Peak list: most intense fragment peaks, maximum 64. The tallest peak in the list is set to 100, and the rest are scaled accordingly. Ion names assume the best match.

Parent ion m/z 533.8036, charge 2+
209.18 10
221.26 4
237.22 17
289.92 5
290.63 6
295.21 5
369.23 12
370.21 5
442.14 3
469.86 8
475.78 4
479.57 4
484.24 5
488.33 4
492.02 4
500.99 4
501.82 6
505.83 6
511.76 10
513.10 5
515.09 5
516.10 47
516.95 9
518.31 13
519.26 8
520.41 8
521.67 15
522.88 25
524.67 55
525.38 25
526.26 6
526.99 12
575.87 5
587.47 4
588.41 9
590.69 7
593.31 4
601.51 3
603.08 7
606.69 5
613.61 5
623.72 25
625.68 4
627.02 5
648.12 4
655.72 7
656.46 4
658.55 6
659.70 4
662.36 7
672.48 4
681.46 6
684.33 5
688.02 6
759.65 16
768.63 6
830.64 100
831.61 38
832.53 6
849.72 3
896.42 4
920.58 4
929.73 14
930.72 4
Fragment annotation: 209.18 a2, 237.22 b2, 516.10 y5, 516.95 y5 isotope, 524.67 p-H2O²⁺, 587.47 y6, 658.55 y7, 759.65 y8, 830.64 y9, 831.61 y9 isotope, 849.72 b9, 920.58 b10, 929.73 y10, 930.72 y10 isotope
Candidates:
1) HVATAAGIQAK (very strong, 99%)
Theoretical neutral mass: 1065.5931 Da | Error: -0.4 ppm | Matched intensity: 48% | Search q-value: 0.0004 | Species: Selaginella moellendorffii | Order taken from the database: G7-Q9

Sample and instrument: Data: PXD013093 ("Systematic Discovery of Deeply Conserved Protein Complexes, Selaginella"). The material is from Selaginella moellendorffii. The sample: run type: fraction series; material: green tissue; extract: native protein extract, size exclusion chromatography; fraction: SEC fraction 05. Digestion was done with trypsin. Instrument for these spectra: Orbitrap Fusion Lumos. Low-resolution MS/MS; allow 0.5 m/z on fragment masses.